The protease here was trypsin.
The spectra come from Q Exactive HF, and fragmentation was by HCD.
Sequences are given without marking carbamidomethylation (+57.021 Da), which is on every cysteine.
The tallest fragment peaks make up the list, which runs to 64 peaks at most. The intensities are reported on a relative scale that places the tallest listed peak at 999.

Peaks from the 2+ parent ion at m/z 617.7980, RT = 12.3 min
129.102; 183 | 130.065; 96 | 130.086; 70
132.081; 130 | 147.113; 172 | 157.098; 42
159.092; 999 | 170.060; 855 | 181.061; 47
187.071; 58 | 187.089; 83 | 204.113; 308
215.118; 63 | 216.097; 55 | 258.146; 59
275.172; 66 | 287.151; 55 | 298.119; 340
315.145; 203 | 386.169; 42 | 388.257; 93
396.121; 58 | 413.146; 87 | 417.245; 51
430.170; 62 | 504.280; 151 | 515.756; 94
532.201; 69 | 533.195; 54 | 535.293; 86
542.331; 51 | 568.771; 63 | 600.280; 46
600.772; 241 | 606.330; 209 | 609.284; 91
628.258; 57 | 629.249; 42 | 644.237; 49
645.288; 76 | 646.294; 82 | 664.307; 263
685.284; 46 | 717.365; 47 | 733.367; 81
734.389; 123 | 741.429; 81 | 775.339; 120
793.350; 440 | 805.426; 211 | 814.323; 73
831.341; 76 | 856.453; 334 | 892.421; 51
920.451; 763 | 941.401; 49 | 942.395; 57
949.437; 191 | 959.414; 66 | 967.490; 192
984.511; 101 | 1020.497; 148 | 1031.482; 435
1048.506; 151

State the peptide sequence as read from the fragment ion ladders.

From precursor m/z 617.7980 and charge 2+, the neutral mass comes to 1233.581 Da.

y ions in order from the C-terminus, measured from water plus a proton (19.018):
y1 147.113: +128.095 = K
y2 275.172: +128.059 = Q
y3 388.257: +113.085 = L/I
y4 535.293: +147.036 = M(+15.99)
y5 606.330: +71.037 = A
y6 734.389: +128.059 = Q
y7 805.426: +71.037 = A
y8 920.451: +115.025 = D
y9 1048.506: +128.055 = Q
Gap between the last y ion and the whole peptide (MH+): 186.08 = W

Beginning at a proton (1.007), read the b ions from the N-terminus:
b2 315.145: +314.138 = tentatively Q + W, order unknown
b3 430.170: +115.025 = D

This spectrum was matched to WQDAQAM[+15.9949]LQK, which has a computed mass of 1233.581 Da. Telling L from I takes more than these masses.

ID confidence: 99%
Ion assignments: 129.102 -> y1-H2O, 130.086 -> y1-NH3, 147.113 -> y1, 159.092 -> immonium W, 187.071 -> internal DA, 258.146 -> y2-NH3, 275.172 -> y2, 287.151 -> a2, 298.119 -> b2-NH3, 315.145 -> b2, 386.169 -> internal DAQA, 388.257 -> y3, 413.146 -> b3-NH3, 430.170 -> b3, 515.756 -> y9-H2O 2+, 535.293 -> y4, 542.331 -> y5-CH4SO, 606.330 -> y5, 609.284 -> precursor-NH3 2+, 717.365 -> y6-NH3, 734.389 -> y6, 741.429 -> y7-CH4SO, 805.426 -> y7, 856.453 -> y8-CH4SO, 920.451 -> y8, 984.511 -> y9-CH4SO, 1031.482 -> y9-NH3, 1048.506 -> y9
Looks chimeric with: TSNDNIGEAGVECSGNVK [z=3] - 417.245 -> y4, 504.280 -> y5, 532.201 -> b5, 645.288 -> b6, 664.307 -> y6, 793.350 -> y7, 892.421 -> y8, 949.437 -> y9, 959.414 -> b10